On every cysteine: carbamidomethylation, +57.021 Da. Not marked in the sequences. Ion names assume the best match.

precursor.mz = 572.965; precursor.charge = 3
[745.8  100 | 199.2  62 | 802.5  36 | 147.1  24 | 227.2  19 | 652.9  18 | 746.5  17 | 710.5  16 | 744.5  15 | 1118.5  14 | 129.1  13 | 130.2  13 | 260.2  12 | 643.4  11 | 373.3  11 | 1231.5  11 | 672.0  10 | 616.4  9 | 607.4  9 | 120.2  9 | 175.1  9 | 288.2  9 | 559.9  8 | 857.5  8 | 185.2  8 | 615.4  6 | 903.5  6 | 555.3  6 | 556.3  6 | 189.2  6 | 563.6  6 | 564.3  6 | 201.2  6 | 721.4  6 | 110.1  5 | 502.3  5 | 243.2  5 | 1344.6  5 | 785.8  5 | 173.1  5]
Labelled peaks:
147.1 y(1)
260.2 y(2)
373.3 y(3)
502.3 y(4)
615.4 y(5)
652.9 y(10)^2
710.5 y(11)^2
745.8 y(12)^2
802.5 y(13)^2
227.2 b(2)
1344.6 b(11)
785.8 b(13)^2
129.1 y(1)-H2O
243.2 y(2)-NH3
555.3 b(5)-H2O
199.2 a(2)
Best hit: LLADCEERDIELIK [near certain, 99%]
Mods: only the fixed ones | Formula: C73H125N19O26S | Explained intensity: 62% | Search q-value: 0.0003 | Observed mass: 1715.873 Da

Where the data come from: Organism(s): Salmonella phage SPN3US. Enzyme used for proteolysis: trypsin. Tandem mass spectra were obtained on Orbitrap Fusion Lumos. The fragment scans are low resolution (about ±0.5 m/z).